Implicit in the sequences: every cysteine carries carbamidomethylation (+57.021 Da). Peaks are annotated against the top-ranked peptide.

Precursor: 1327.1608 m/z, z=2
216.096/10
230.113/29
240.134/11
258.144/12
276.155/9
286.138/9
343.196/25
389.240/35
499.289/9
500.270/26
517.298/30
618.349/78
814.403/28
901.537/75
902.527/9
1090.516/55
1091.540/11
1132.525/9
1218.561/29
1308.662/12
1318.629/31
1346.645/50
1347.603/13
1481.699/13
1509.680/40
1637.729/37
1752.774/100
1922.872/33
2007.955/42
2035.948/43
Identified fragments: b2 216.10; int. TQ 230.11; y2-H2O 258.14; y2 276.16; int. DGL 286.14; int. ITQ 343.20; y3 389.24; y4-H2O 499.29; y4-NH3 500.27; y4 517.30; y5 618.35; b7 814.40; y8 901.54; b9 1090.52; b10 1218.56; p-NH3^2 1318.63; b11 1346.65; a12 1481.70; b12 1509.68; b13 1637.73; b14 1752.77; b16 1922.87; b17 2035.95
Leading candidate: TNVEVRDFEQQYQDGLITQLEK, secure, 99%
Monoisotopic mass: 2652.3031 Da; Precursor error: +1.5 ppm; Share of listed intensity explained: 88%; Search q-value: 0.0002; Order not fixed by the main ion series: T1-N2, V3-D7, F8-E9, G15-L16, E21-K22

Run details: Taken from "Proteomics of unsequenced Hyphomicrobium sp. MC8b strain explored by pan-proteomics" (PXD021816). The sample was taken from Hyphomicrobium sp. MC8b. Experimental condition: strain: MC8b; material: cells; medium: mineral minimal medium; time: exponential phase; genome: PRJEB40967. The proteins were cleaved with trypsin. Note that the instrument was Q Exactive HF.